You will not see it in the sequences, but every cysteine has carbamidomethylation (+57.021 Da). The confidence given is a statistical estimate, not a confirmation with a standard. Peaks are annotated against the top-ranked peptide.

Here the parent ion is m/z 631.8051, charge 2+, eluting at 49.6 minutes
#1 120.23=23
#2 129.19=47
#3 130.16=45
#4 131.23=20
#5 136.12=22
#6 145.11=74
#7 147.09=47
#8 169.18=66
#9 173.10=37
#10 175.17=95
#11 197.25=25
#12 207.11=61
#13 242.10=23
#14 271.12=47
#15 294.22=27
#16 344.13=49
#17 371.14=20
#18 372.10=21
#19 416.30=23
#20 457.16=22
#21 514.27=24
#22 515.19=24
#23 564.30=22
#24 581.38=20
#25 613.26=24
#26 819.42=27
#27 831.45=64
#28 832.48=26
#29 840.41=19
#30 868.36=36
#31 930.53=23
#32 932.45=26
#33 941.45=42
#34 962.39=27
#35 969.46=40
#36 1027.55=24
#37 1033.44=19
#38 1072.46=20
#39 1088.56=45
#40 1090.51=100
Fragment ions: y1 (147.09), y2 (294.22), y6 (819.42), y7 (932.45), y8 (1033.44), y9 (1090.51), y10++ (581.38), b2 (173.10), b8 (868.36), b9 (969.46), y1-H2O (129.19), y9-H2O (1072.46), a2 (145.11), a5 (416.30), a8 (840.41), imm F (120.23)
Interpretation: TAGTICLETFK and a sodium ion in place of a proton (+21.982 Da), position not fixed by the fragments - 90%
Precursor neutral mass: 1261.596 Da

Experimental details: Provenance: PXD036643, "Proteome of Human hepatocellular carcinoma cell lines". The sample material stems from Homo sapiens. Recorded for this sample: run type: fraction series; strain: HCCLM3; material: cultured cells; health: hepatocellular carcinoma; medium: DMEM with 10% fetal bovine serum; extract: whole-cell lysate tryptic peptides, high-pH reversed-phase fractionated; fraction: 4. Proteins were cut into peptides with trypsin. MS instrument: Q Exactive HF | fragmentation: HCD. Fragments were measured at unit resolution, so match them within 0.5 m/z.